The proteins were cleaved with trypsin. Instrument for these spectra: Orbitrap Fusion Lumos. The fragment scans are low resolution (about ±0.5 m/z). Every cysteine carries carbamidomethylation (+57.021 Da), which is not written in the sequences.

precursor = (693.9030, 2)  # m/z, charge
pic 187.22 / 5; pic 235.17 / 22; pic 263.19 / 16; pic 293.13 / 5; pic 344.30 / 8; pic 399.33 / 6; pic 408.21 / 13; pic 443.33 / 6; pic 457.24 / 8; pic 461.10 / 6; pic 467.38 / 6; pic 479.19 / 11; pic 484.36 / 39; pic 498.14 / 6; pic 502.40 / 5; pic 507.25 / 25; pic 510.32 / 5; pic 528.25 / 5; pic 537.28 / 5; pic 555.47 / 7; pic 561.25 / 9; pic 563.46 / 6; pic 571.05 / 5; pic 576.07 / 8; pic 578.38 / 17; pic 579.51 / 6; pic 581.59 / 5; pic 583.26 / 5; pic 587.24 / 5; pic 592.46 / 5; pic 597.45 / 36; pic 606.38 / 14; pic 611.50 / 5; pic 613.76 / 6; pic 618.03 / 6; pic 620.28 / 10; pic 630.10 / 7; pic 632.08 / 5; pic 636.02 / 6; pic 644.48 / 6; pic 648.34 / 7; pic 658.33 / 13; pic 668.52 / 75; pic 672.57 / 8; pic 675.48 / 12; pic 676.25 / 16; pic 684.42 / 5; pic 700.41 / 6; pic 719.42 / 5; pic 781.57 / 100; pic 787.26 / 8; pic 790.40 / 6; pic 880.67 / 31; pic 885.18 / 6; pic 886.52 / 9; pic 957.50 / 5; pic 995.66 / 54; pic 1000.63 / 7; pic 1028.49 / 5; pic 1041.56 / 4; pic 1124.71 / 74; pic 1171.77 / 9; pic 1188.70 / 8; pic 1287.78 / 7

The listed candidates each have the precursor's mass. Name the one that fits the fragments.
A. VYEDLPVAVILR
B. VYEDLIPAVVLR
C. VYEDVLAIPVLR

Select C (VYEDVLAIPVLR).

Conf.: almost certain
Peaks accounted for: 781.57 (y(7)), 668.52 (y(6)), 1124.71 (y(10)), 995.66 (y(9)), 484.36 (y(4)), 597.45 (y(5)), 880.67 (y(8)), 507.25 (b(4)), 235.17 (a(2)), 578.38 (a(5)), 263.19 (b(2)), 606.38 (b(5)), 479.19 (a(4)), 886.52 (b(8)-17), 1287.78 (y(11)), 1000.63 (b(9)), 467.38 (y(4)-17), 790.40 (b(7)), 644.48 (y(11)^2), 719.42 (b(6))